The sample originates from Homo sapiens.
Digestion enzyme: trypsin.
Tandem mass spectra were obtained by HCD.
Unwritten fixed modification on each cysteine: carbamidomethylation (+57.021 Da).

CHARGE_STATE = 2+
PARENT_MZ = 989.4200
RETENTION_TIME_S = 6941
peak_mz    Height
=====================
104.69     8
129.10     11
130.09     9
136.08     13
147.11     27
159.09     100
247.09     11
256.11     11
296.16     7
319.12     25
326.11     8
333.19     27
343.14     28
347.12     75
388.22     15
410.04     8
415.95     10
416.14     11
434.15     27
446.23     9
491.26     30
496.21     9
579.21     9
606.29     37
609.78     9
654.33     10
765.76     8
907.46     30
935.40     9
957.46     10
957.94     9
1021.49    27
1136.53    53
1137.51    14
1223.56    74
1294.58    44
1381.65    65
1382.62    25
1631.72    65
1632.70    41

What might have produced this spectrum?
WCSYSASN[+0.9840]NSTIDSAWK (confidence 0.95)

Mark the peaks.
y1 (147.11), y2 (333.19), y4 (491.26), y5 (606.29), y8 (907.46), y9 (1021.49), y10 (1136.53), y11 (1223.56), y12 (1294.58), y13 (1381.65), y15 (1631.72), b2 (347.12), b3 (434.15), y1-H2O (129.10), y1-NH3 (130.09), b3-H2O (416.14), b4-H2O (579.21), a2 (319.12), immonium Y (136.08), immonium W (159.09)